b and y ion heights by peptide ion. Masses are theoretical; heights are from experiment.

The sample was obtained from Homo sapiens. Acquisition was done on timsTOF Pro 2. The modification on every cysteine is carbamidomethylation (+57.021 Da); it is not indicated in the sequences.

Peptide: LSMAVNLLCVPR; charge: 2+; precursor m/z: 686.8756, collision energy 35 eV
332.164=0.59 (b3)
403.201=0.50 (b4)
502.269=0.19 (b5)
531.271=1.00 (y4)
616.312=0.37 (b6)
644.355=0.47 (y5)
757.439=0.44 (y6)
871.482=0.52 (y7)
970.550=0.41 (y8)
1101.579=0.23 (b10)

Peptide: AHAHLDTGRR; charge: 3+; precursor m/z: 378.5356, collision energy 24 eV
323.159=0.52 (b6^2)
359.204=0.52 (y6^2)
388.242=0.11 (y3)
417.199=0.56 (b4)
427.733=1.00 (y7^2)
463.252=0.65 (y8^2)
489.289=0.13 (y4)
531.781=0.12 (y9^2)
604.316=0.23 (y5)
717.400=0.21 (y6)

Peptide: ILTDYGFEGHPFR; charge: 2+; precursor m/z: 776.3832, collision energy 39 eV
227.175=0.12 (b2)
328.223=0.14 (b3)
419.240=1.00 (y3)
443.250=0.25 (b4)
556.299=0.15 (y4)
613.320=0.73 (y5)
742.363=0.37 (y6)
810.403=0.05 (b7)
889.432=0.34 (y7)
939.446=0.11 (b8)
946.453=0.27 (y8)
1109.516=0.11 (y9)
1133.526=0.23 (b10)
1224.543=0.24 (y10)
1325.591=0.17 (y11)
1438.675=0.06 (y12)

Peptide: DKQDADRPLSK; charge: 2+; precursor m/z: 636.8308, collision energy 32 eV
600.383=1.00 (y5)
786.447=0.22 (y7)
901.474=0.49 (y8)
1029.532=0.60 (y9)
1039.517=0.24 (b9)

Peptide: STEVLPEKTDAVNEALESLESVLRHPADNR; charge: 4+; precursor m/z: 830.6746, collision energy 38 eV
289.162=0.49 (y2)
318.130=0.64 (b3)
404.189=0.13 (y3)
417.198=0.27 (b4)
433.223=0.52 (y7^2)
530.282=0.64 (b5)
582.815=0.51 (y10^2)
747.395=0.40 (y13^2)
811.916=1.00 (y14^2)
903.977=0.29 (y16^2)
957.471=0.13 (b18^2)
968.498=0.55 (y17^2)
1025.519=0.49 (y18^2)

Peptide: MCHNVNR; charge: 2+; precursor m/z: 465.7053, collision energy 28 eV
289.162=0.85 (y2)
388.230=0.90 (y3)
502.273=0.63 (y4)
639.332=1.00 (y5)
799.363=0.13 (y6)

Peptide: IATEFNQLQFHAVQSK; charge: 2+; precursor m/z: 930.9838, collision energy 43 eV
362.203=0.25 (y3)
461.272=0.36 (y4)
532.309=1.00 (y5)
562.287=0.53 (b5)
669.368=0.78 (y6)
676.330=0.10 (b6)
804.389=0.23 (b7)
816.436=0.09 (y7)
917.473=0.21 (b8)
944.495=0.21 (y8)
1045.531=0.11 (b9)
1057.579=0.19 (y9)
1185.637=0.09 (y10)
1299.680=0.39 (y11)
1329.659=0.09 (b11)
1446.749=0.09 (y12)
1499.764=0.10 (b13)
1627.823=0.20 (b14)
1676.839=0.21 (y14)

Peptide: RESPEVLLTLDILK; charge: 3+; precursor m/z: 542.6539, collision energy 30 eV
260.197=0.47 (y2)
373.183=0.33 (b3)
373.281=0.48 (y3)
470.236=0.10 (b4)
488.308=0.12 (y4)
599.278=1.00 (b5)
601.392=0.11 (y5)
698.347=0.10 (b6)
702.440=0.11 (y6)
811.431=0.22 (b7)
815.524=0.70 (y7)
928.608=0.23 (y8)

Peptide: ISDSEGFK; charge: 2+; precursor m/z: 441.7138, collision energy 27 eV
294.181=0.44 (y2)
351.203=0.69 (y3)
480.245=0.56 (y4)
567.277=0.86 (y5)
682.304=1.00 (y6)
769.336=0.53 (y7)

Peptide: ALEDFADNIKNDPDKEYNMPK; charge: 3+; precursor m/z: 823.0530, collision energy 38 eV
244.166=0.18 (y2)
314.171=0.46 (b3)
375.206=0.37 (y3)
429.198=0.53 (b4)
455.229=0.25 (y7^2)
489.249=0.19 (y4)
512.742=0.17 (y8^2)
561.268=1.00 (y9^2)
576.266=0.30 (b5)
647.304=0.09 (b6)
652.312=0.56 (y5)
675.803=0.36 (y11^2)
739.851=0.28 (y12^2)
762.330=0.26 (b7)
781.355=0.27 (y6)
853.414=0.71 (y14^2)
876.373=0.20 (b8)
908.423=0.53 (b16^2)
909.450=0.32 (y7)
910.928=0.36 (y15^2)
946.446=0.50 (y16^2)
1019.981=0.63 (y17^2)
1024.477=0.57 (y8)
1077.494=0.62 (y18^2)
1112.497=0.31 (b19^2)
1117.552=0.08 (b10)
1121.530=0.08 (y9)
1142.015=0.51 (y19^2)
1198.557=0.08 (y20^2)
1236.557=0.08 (y10)
1346.622=0.20 (b12)
1350.599=0.23 (y11)
1478.694=0.08 (y12)

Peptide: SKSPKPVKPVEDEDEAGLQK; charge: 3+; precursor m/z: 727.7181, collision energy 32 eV
303.166=0.10 (b3)
388.255=0.29 (y3)
426.769=0.96 (b8^2)
445.277=0.34 (y4)
475.295=0.75 (b9^2)
516.314=0.30 (y5)
524.829=0.67 (b10^2)
589.351=0.39 (b11^2)
646.864=0.11 (b12^2)
665.312=0.53 (y12^2)
724.435=0.48 (b7)
827.420=0.61 (y15^2)
833.420=0.31 (b15^2)
852.530=0.43 (b8)
868.939=0.70 (b16^2)
897.449=0.56 (b17^2)
939.994=1.00 (y17^2)
983.510=0.91 (y18^2)
1004.453=0.10 (y9)
1232.564=0.12 (y11)
1329.617=0.12 (y12)

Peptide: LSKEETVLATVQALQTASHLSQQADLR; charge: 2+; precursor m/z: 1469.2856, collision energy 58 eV
288.203=0.37 (y2)
403.230=0.75 (y3)
474.267=0.78 (y4)
688.351=1.00 (b6)
787.420=0.29 (b7)
900.504=0.13 (b8)
1072.589=0.57 (b10)
1154.591=0.43 (y10)
1171.657=0.27 (b11)
1567.819=0.30 (y14)
1638.856=0.16 (y15)